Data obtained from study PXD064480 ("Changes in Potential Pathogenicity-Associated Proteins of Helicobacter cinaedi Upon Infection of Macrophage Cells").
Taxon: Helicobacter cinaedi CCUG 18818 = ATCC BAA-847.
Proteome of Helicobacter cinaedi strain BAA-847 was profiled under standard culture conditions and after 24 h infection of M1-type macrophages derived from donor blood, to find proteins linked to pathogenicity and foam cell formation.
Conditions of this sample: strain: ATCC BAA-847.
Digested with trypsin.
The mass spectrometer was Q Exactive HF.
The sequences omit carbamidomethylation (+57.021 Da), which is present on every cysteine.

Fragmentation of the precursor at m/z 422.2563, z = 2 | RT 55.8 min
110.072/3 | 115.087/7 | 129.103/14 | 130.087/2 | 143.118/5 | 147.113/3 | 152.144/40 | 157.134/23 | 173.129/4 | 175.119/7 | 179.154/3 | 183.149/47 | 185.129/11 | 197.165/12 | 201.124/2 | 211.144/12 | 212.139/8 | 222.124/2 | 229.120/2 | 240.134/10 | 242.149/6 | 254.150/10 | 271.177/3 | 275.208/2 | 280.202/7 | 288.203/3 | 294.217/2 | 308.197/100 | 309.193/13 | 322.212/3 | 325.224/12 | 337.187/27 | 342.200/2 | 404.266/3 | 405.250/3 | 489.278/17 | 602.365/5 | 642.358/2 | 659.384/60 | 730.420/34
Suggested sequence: LAGLSNIR, secure
Molecular formula: C36H66N12O11
Calculated mass: 842.4974 Da
Error: +0.8 ppm
Cleavages seen: 6 of 7
Source protein: Chromosome partitioning protein (parB, A0AAI8MN30)
Species: Helicobacter cinaedi
Precursor neutral mass: 842.498 Da
Peak assignments: 157.134 (a2); 175.119 (y1); 185.129 (b2); 242.149 (b3); 271.177 (y2-17); 288.203 (y2); 489.278 (y4); 602.365 (y5); 642.358 (y6-17); 659.384 (y6); 730.420 (y7)